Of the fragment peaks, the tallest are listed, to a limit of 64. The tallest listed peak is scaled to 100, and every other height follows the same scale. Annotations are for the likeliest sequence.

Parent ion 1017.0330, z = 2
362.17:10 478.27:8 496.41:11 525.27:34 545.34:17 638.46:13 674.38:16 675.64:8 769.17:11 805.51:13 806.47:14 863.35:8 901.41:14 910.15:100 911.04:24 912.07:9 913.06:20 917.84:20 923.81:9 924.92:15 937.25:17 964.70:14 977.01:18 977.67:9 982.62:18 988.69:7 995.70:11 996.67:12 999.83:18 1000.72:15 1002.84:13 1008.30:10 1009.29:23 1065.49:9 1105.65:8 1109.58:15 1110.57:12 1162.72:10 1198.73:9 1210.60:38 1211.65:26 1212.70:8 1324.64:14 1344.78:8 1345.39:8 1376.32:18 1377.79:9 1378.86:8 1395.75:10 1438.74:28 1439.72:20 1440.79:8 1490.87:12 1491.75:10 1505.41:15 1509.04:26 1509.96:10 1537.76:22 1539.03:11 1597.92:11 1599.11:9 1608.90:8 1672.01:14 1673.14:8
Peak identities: y3 +TNK (362.17), y4 +Y (525.27), y5 +L (638.46), y9 (1109.58), y10 +T (1210.60), y12 +DI (1438.74), y13 +V (1537.76), y14 +A (1608.90), y16++ +PI (910.15), b5 (496.41), b13 (1395.75), b15 +LY (1672.01), y7-H2O (863.35), b5-H2O (478.27), b8-H2O (805.51), b13-H2O (1377.79), b14-H2O (1490.87), prec-H2O++ (1008.30), y9 isotope (1110.57), y10 isotope (1211.65), y12 isotope (1439.72), b14-H2O isotope (1491.75), b15 isotope (1673.14)
Leading candidate: TLPIAVDITNNNELYTNK
How sure: 99%
Close rivals: none close
Modifications: none | Precursor error: +1.8 ppm | Bond coverage: 9 of 17 | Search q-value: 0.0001 | Residues the ladder does not order: T1-L2, P3-I4, D7-I8, N10-E13, T16-K18

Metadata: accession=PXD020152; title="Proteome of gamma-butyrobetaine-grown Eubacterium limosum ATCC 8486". Sample organism: Eubacterium limosum. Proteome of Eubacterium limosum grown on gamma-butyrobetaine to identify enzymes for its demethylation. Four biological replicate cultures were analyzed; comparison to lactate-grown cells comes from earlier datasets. Sample conditions: strain: ATCC 8486; genome: CP019962.1; material: cells; treatment: gamma-butyrobetaine as growth substrate; dose: 50 mM; medium: defined anaerobic low salt medium. The digestion used trypsin. Spectrometer: Orbitrap Fusion. Expect fragment mass errors of up to 0.5 m/z.